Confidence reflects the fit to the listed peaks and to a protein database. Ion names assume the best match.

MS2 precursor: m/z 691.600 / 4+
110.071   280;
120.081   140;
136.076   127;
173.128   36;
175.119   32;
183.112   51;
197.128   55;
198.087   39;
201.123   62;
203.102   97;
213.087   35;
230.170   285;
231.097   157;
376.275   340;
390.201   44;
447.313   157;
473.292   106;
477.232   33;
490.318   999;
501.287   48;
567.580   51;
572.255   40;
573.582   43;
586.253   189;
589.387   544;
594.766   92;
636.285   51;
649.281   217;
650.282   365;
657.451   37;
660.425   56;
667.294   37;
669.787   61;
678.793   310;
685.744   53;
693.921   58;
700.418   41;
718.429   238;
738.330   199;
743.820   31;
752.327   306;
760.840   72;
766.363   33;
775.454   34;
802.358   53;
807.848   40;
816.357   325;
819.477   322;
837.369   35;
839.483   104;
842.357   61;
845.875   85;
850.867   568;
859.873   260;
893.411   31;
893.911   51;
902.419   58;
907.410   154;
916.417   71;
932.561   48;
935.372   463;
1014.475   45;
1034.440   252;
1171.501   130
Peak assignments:
y2 490.318
b15-H2O(2+) 850.867
y3 589.387
b8 935.372
b11(2+) 650.282
y1 376.275
b14(2+) 816.357
y5 819.477
b12(2+) 678.793
b13(2+) 752.327
cleaved tag 230.170
imm. H 110.071
b15(2+) 859.873
b9 1034.440
y4 718.429
b4 649.281
b10(2+) 586.253
int TE 231.097
b16-H2O(2+) 907.410
imm. F 120.081
b10 1171.501
y2-NH3 473.292
int TE-CO 203.102
b16(2+) 916.417
int SL 201.123
b12-H2O(2+) 669.787
int SL-H2O 183.112
y6 932.561
b18-H2O(2+) 1014.475
b1 390.201
y4-H2O 700.418
b14-NH3(2+) 807.848
int SL-CO 173.128
int TE-H2O 213.087
b2 477.232
b13-NH3(2+) 743.820
Likeliest peptide: (tmt)-C(cam)SGN(deam)GGGDVHQGFQSLLTEVNK(tmt) (98%)
Chemical formula: C111[13C]8H189N31[15N]2O40S | Theoretical neutral mass: 2762.3699 Da | Matched intensity: 81% | Bonds covered: 17 of 21 | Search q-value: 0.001 | Measured neutral mass: 2762.371 Da

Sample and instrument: In terms of species, the sample is from Mus musculus. The sample: strain: C57BL/6N; sex: male and female mixed in TMT set. Protease: trypsin. The instrument in this experiment was Orbitrap Exploris 240; ions were fragmented by HCD.